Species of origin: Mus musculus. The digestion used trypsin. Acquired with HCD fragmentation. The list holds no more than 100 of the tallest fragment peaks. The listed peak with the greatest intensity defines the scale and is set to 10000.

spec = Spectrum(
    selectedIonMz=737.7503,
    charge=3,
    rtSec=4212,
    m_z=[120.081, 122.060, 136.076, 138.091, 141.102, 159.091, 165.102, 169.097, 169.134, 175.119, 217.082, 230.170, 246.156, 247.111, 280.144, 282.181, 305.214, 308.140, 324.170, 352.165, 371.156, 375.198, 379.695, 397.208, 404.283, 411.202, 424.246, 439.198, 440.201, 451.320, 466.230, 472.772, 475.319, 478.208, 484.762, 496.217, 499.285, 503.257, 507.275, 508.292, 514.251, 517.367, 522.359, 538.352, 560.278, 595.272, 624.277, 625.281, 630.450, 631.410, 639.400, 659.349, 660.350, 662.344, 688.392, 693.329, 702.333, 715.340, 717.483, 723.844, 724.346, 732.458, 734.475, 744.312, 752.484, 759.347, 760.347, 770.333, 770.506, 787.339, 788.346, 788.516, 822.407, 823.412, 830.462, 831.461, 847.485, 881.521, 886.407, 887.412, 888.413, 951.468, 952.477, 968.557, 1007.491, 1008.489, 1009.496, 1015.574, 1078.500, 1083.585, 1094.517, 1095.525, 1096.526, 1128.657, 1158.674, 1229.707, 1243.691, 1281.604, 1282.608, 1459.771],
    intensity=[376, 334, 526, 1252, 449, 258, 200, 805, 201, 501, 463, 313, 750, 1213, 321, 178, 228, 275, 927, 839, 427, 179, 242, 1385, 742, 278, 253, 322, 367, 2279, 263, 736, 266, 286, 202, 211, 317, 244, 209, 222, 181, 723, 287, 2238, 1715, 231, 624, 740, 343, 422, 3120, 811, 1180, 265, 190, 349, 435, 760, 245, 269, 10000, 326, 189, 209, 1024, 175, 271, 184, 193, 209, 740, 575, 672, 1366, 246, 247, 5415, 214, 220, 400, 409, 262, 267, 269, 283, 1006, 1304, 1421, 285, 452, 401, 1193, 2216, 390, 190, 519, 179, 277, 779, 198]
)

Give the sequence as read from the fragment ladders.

The precursor at m/z 737.7503, charge 3+, has a neutral mass of 2210.229 Da.

The y ions, taken from the C-terminus, build up from water plus a proton (19.018):
y1 451.320: +432.302 = K(+304.21)
y2 538.352: +87.032 = S
y3 639.400: +101.048 = T
y4 752.484: +113.084 = L/I
y5 881.521: +129.037 = E
y6 968.557: +87.036 = S
y7 1083.585: +115.028 = D
Step from the last y ion to MH+: 1127.65 = an open gap

Starting from a proton (1.007), the b series reads from the N-terminus:
b1 404.283: +403.276 = V with the terminal +304.21
b2 517.367: +113.084 = L/I
b3 631.410: +114.043 = N
b4 732.458: +101.048 = T
b5 847.485: +115.027 = D
b7 1015.574: +168.089 = maybe A + P; order not shown
b8 1128.657: +113.083 = L/I
b9 1243.691: +115.034 = D
b11 1459.771: +216.080 = maybe D + T, or E + S; order not shown

So far the sequence reads [TMTpro]-VLNTD[gap 168.089]LDSELTSK[TMTpro], with masses in place of the unread parts. Mass does not tell L from I, so L stands for either.

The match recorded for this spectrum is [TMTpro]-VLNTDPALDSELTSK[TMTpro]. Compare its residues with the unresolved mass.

168.089 Da is PA, whose residues add up to 168.090.
Peptide mass: 2210.229 Da (calculated).

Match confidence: 99%
Marked peaks:
- 282.181: internal PAL
- 305.214: whole tag
- 397.208: internal DPAL
- 404.283: b1
- 451.320: y1
- 517.367: b2
- 538.352: y2
- 631.410: b3
- 639.400: y3
- 732.458: b4
- 734.475: y4-H2O
- 752.484: y4
- 830.462: b5-NH3
- 831.461: b5-NH3 M+1
- 847.485: b5
- 881.521: y5
- 968.557: y6
- 1015.574: b7
- 1083.585: y7
- 1128.657: b8
- 1243.691: b9
- 1459.771: b11